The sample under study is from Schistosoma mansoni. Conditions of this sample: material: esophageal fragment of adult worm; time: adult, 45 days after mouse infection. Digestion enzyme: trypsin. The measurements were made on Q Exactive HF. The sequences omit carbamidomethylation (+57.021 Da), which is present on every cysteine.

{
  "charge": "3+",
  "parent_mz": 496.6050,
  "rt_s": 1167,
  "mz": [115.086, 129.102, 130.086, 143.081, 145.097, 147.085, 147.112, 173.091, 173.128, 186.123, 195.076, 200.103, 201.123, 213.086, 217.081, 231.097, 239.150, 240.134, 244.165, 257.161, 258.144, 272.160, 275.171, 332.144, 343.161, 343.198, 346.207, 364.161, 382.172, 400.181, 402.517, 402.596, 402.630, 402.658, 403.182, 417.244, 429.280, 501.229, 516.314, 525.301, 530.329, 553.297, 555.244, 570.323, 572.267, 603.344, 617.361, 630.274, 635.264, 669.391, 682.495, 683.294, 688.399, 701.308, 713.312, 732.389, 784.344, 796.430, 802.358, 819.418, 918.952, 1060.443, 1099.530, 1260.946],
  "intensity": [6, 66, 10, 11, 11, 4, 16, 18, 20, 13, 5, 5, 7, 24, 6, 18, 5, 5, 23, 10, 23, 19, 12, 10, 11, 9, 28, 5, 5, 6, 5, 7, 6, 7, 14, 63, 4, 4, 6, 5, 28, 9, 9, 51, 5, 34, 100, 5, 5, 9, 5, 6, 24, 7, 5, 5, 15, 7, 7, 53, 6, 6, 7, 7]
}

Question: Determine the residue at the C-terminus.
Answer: The residue is lysine (K).

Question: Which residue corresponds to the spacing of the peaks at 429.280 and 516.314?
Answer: The gap amounts to 87.034; the matching residue is serine (S) at residue mass 87.032.

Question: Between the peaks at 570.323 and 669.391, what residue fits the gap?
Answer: The gap equals 99.068 and corresponds to valine (V), which has a residue mass of 99.068.

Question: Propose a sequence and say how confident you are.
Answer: KVVNEVSESSGKPK (secure, 99%)

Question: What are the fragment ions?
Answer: 129.102: y1-H2O | 130.086: y1-NH3 | 147.112: y1 | 244.165: y2 | 343.161: internal-VNE | 403.182: internal-VSES | 429.280: y4 | 516.314: y5 | 553.297: b5-NH3 | 570.323: b5 | 603.344: y6 | 669.391: b6 | 732.389: y7 | 819.418: y8 | 1099.530: b11-NH3

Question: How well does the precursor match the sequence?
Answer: The calculated m/z is 496.6070, so the error is -4.0 ppm.

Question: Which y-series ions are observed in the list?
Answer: y1, y2, y4, y5, y6, y7 and y8.